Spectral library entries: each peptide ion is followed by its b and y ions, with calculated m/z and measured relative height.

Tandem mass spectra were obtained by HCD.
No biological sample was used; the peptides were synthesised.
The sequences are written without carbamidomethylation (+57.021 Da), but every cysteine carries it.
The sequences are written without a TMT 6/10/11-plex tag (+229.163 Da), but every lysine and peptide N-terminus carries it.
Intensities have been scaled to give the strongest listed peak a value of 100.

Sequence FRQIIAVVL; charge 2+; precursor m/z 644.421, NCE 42
132.102 4 y1
231.170 11 y2
377.239 2 b1
387.745 23 b4++
444.287 53 b5++
479.805 100 b6++
529.340 26 b7++
533.340 6 b2
578.874 3 b8++
661.398 3 b3
774.482 9 b4
887.566 13 b5
958.604 36 b6
1057.672 12 b7

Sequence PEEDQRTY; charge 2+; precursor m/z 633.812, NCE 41
182.081 11 y1
283.129 7 y2
439.230 5 y3
456.266 21 b2
492.751 4 b6++
567.289 100 y4
585.308 23 b3
682.315 8 y5
700.335 91 b4
811.358 10 y6
828.394 18 b5
940.401 4 y7

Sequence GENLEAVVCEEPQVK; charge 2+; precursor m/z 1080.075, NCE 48
287.192 25 b1
376.276 46 y1
416.234 59 b2
475.344 22 y2
530.277 95 b3
603.403 5 y3
643.361 48 b4
700.456 23 y4
772.404 100 b5
815.440 12 y12++
829.498 1 y5
843.441 66 b6
942.509 16 b7
1041.578 5 b8
1201.608 2 b9

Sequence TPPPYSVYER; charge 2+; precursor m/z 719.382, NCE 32
175.119 15 y1
304.162 1 y2
331.218 72 b1
457.224 5 y7++
467.225 2 y3
505.751 26 y8++
554.277 26 y9++
566.293 1 y4
653.325 3 y5
785.440 1 b5
816.389 2 y6
872.472 4 b6
913.441 13 y7
971.540 5 b7
1010.494 16 y8
1107.547 100 y9
1134.603 1 b8
1263.646 4 b9

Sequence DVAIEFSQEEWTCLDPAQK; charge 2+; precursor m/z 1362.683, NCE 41
345.197 81 b1
376.276 35 y1
444.266 61 b2
504.334 21 y2
515.303 100 b3
575.371 10 y3
628.387 38 b4
672.424 91 y4
757.429 44 b5
787.451 5 y5
904.498 11 b6
991.530 4 b7
1119.588 3 b8
1248.631 3 b9
1377.674 2 b10